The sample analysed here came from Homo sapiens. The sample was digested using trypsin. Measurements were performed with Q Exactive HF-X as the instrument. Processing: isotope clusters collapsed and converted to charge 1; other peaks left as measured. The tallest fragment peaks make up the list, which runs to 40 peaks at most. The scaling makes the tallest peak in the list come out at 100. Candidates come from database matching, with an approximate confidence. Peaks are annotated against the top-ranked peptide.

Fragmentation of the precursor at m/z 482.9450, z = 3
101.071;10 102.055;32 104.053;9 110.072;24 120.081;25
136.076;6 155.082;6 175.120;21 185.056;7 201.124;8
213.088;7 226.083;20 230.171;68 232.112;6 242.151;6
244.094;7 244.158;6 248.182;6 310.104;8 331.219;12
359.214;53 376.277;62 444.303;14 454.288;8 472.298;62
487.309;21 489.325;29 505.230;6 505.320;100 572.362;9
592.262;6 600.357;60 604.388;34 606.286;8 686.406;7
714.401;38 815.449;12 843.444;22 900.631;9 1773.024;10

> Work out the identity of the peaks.
immonium Q = 101.071, immonium E = 102.055, internal-NE-H2O = 226.083, cleaved tag = 230.171, internal-LQ = 242.151, internal-NE = 244.094, y2-H2O^2 = 244.158, a1 = 331.219, b1 = 359.214, y1 = 376.277, a2 = 444.303, b2-H2O = 454.288, b2 = 472.298, y2-H2O = 487.309, y2 = 505.320, a3 = 572.362, b3 = 600.357, y3 = 604.388, a4 = 686.406, b4 = 714.401, a5 = 815.449, b5 = 843.444

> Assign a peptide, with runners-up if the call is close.
[TMT6plex]-ELQNEVEK[TMT6plex] (99%)

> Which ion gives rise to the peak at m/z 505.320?
At m/z 505.320: y2, corresponding to the last 2 residues (EK), charge 1+.

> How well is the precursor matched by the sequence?
Taking 482.9450 as the calculated m/z, the error equals 0.0 ppm.